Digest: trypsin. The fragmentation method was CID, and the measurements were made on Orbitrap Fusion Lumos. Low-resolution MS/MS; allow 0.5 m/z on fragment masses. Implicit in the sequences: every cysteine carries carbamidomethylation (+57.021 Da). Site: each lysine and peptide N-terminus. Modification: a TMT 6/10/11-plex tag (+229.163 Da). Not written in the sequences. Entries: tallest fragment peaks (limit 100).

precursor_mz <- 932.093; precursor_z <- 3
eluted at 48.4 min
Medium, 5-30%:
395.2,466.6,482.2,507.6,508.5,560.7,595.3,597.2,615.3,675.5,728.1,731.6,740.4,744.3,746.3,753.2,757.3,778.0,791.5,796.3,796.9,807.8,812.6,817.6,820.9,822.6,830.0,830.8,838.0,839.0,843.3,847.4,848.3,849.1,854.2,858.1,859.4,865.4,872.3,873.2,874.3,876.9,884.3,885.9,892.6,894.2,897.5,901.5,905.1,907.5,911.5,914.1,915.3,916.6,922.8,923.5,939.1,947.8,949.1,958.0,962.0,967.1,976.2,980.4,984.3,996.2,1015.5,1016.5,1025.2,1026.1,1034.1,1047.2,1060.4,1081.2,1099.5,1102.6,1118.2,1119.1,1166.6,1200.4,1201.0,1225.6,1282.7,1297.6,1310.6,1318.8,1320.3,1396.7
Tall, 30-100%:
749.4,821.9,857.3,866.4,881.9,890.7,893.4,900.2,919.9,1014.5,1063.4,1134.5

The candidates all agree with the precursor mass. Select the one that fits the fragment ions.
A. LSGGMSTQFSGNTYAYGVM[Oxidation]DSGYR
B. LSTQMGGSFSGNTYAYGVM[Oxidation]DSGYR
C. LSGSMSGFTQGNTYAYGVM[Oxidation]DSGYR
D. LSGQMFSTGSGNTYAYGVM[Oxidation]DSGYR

Best fit: D

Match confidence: 99%
Fragment annotation: 395.2 is y3; 482.2 is y4; 597.2 is y5; 615.3 is b4; 740.4 is b13-H2O 2+; 744.3 is y6; 746.3 is b5; 749.4 is b13 2+; 757.3 is y13 2+; 821.9 is b14-H2O 2+; 843.3 is y7; 857.3 is y16 2+; 866.4 is b15 2+; 893.4 is b6; 900.2 is y8; 939.1 is b16-H2O 2+; 980.4 is b7; 1026.1 is b18 2+; 1063.4 is y9; 1099.5 is b19 2+; 1134.5 is y10; 1200.4 is b21 2+; 1225.6 is b10; 1282.7 is b11; 1297.6 is y11; 1310.6 is b23 2+